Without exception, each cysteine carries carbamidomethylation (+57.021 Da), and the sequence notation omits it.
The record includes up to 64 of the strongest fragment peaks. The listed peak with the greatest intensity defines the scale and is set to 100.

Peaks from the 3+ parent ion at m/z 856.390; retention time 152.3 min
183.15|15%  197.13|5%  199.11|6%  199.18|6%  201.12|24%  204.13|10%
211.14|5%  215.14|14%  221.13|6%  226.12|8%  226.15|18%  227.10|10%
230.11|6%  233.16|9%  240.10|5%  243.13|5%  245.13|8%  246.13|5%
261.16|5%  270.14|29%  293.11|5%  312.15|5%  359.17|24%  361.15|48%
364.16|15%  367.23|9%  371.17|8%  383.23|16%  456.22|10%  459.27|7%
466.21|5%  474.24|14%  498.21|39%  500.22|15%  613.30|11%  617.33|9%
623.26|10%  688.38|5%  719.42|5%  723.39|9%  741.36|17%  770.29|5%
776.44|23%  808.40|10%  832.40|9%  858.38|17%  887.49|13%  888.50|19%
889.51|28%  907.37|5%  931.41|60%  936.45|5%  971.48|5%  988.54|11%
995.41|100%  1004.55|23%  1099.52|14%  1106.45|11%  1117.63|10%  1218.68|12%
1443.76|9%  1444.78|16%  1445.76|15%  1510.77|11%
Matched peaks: 201.12 [b2]; 204.13 [y2]; 226.12 [PGA internal]; 359.17 [PFN internal]; 361.15 [b3]; 364.16 [y3]; 371.17 [CIP internal]; 456.22 [b4-18]; 466.21 [y9-64^2+]; 474.24 [b4]; 498.21 [y9^2+]; 500.22 [PLCE internal]; 613.30 [PLCEL internal]; 623.26 [y5]; 741.36 [PLCELQ internal]; 770.29 [y6]; 832.40 [b7]; 931.41 [y9-64]; 995.41 [y9]; 1106.45 [y10-17]
Plausible peptides:
* SLCIPFNPLCELQPGAM(+15.99)CVCGK - good, 90%
PTMs: oxidation on M17
Protein: Bifunctional glutamate/proline--tRNA ligase (Eprs1, Q8CGC7)
Residues: 1478-1499
Neutral mass: 2566.148 Da

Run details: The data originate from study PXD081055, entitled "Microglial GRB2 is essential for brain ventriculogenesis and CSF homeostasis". Origin (species): Mus musculus. Sample details: material: whole brain; genotype: wild type (Grb2 fl/fl control). Proteolysis was carried out with trypsin. The peptide ions were fragmented by HCD; the mass spectrometer was Q Exactive Plus.